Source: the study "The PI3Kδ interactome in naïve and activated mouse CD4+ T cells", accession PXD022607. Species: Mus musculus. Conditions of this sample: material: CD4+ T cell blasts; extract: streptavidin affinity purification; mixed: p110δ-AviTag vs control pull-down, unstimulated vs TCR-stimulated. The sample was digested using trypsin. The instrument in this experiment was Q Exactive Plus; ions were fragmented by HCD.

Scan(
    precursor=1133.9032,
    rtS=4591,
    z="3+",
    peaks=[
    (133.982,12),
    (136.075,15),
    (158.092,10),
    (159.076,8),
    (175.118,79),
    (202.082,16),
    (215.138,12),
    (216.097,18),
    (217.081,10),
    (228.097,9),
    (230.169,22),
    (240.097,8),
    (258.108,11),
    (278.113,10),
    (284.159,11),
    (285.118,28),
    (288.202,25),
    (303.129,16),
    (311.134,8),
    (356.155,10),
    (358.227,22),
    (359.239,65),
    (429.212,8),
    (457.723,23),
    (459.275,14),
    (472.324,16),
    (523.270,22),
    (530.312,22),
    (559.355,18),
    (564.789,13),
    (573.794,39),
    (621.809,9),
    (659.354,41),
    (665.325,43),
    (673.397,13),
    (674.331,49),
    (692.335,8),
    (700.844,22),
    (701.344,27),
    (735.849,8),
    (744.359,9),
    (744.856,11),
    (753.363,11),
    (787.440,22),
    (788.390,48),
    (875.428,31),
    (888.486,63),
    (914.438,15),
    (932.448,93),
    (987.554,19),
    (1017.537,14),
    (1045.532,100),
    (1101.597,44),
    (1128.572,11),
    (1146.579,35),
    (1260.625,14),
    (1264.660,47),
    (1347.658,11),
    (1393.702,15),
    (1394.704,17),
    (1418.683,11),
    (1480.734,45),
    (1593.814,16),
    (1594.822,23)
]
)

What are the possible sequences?
[+229.1629]-QTAEESGITNSASSTLLSEYNVTNNSIALR [confident, 99%]

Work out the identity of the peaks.
1045.532 b8+, 932.448 b7+, 175.118 y1+, 359.239 y3+, 888.486 y8+, 788.390 b5+, 1264.660 y11+, 1480.734 y13+, 1101.597 y10+, 659.354 b4+, 1146.579 b9+, 875.428 b6+, 285.118 int. TNS-H2O, 288.202 y2+, 1594.822 y14+ 13C, 787.440 y7+, 530.312 b3+, 230.169 whole tag, 358.227 b1+, 987.554 y9+, 216.097 int. TN, 559.355 y5+, 1394.704 y12+ 13C, 472.324 y4+, 1593.814 y14+, 202.082 int. NS, 303.129 int. TNS, 1393.702 y12+, 914.438 b7-H2O+, 136.075 immonium Y, 1017.537 a8+, 1260.625 b10+, 459.275 b2+, 673.397 y6+, 215.138 int. IT, 1347.658 b11+, 1128.572 b9-H2O+, 1418.683 b12+, 217.081 int. ES, 278.113 int. YN, 158.092 y1-NH3+, 159.076 int. SA

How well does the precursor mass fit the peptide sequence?
The calculated m/z comes out at 1133.9074, for an error of -3.7 ppm.

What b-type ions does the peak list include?
b1, b2, b3, b4, b5, b6, b7, b8, b9, b10, b11 and b12.